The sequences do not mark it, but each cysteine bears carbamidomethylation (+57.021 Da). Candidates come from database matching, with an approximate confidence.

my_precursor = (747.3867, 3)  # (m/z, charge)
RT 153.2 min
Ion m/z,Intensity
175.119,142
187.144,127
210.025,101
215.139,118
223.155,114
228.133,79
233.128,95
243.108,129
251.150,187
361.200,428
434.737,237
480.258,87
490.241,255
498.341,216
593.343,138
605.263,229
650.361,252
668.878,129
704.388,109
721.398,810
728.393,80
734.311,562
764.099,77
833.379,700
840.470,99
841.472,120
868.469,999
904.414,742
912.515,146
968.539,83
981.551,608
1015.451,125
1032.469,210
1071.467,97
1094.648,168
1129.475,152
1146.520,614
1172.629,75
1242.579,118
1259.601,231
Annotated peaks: 175.119 y1, 361.200 y2, 490.241 y3, 605.263 y4, 734.311 y5, 833.379 y6, 904.414 y7, 1032.469 y8, 1146.520 y9, 1259.601 y10, 251.150 b2, 480.258 b5, 593.343 b6, 650.361 b7, 721.398 b8, 868.469 b9, 434.737 b9++, 981.551 b10, 1094.648 b11, 668.878 b13++, 704.388 b14++, 1015.451 y8-NH3, 1242.579 y10-NH3, 223.155 a2, 840.470 a9, 228.133 int. LN, 243.108 int. NQ
First choice: HIATGLGAFLLNQAVEDEWR
Confidence: very strong
Close rivals: n/a
Modifications: none
Bonds covered: 16 of 19
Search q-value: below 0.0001
Protein: Proteasome subunit beta (pbs-7, P90868)
Protein positions: 151-170
Protein's organism: Caenorhabditis elegans
Neutral mass: 2239.138 Da

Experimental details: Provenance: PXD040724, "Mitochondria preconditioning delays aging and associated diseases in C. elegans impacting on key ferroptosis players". The sample material stems from Caenorhabditis elegans. Conditions of this sample: material: whole worms; extract: tryptic digest of worm lysate. Peptides were produced with trypsin as the protease. MS instrument: Q Exactive.